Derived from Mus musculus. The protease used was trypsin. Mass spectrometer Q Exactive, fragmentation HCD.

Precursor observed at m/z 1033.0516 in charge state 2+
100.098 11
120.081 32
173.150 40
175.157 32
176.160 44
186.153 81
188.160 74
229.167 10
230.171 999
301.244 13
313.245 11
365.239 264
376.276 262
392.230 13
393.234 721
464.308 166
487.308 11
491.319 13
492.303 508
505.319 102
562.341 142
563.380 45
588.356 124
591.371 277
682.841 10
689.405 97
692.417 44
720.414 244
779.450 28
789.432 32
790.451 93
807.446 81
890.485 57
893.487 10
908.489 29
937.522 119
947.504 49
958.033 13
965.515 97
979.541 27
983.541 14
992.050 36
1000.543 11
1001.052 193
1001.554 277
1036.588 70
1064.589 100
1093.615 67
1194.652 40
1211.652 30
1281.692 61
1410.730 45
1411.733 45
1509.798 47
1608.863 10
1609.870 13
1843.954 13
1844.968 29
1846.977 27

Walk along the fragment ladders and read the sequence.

The precursor has m/z 1033.0516 and charge 2+, which gives a neutral mass of 2064.089 Da.

Here is the b series, read from the N-terminus and starting from a proton (1.007):
b1 393.234: +392.227 = Y with the terminal +229.16
b2 492.303: +99.069 = V
b3 591.371: +99.068 = V
b4 720.414: +129.043 = E
b5 807.446: +87.032 = S
b6 908.489: +101.043 = T
b7 965.515: +57.026 = G
b8 1064.589: +99.074 = V
b9 1211.652: +147.063 = F
End of the b ladder to MH+ - H2O: 835.43 = a gap that this step does not resolve

Reading, N- to C-terminus: (+229.16)-YVVESTGVF<835.43> (unresolved stretches are given as masses).

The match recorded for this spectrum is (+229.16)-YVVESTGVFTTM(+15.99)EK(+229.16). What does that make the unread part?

TTM(+15.99)EK(+229.16) accounts for the 835.43 gap (calc. 835.431).
Peptide mass: 2064.085 Da (calculated).

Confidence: 0.99
Annotated peaks: {"230.171": "whole tag", "393.234": "b1", "492.303": "b2", "1001.554": "p-CH4SO(2+) 13C", "591.371": "b3", "365.239": "a1", "376.276": "y1", "720.414": "b4", "1001.052": "p-CH4SO(2+)", "464.308": "a2", "588.356": "y3-CH4SO", "937.522": "a7", "505.319": "y2", "1064.589": "b8", "965.515": "b7", "689.405": "y4-CH4SO", "790.451": "y5-CH4SO", "807.446": "b5", "1036.588": "a8", "1093.615": "y8-CH4SO", "1281.692": "y10-CH4SO", "890.485": "b6-H2O", "947.504": "b7-H2O", "1509.798": "y12-CH4SO", "563.380": "a3", "1411.733": "y11-CH4SO 13C", "1410.730": "y11-CH4SO", "692.417": "a4", "1194.652": "y9-CH4SO", "789.432": "b5-H2O", "120.081": "imm F", "1211.652": "b9", "908.489": "b6", "779.450": "a5", "1609.870": "y13-CH4SO 13C", "487.308": "y2-H2O", "1608.863": "y13-CH4SO"}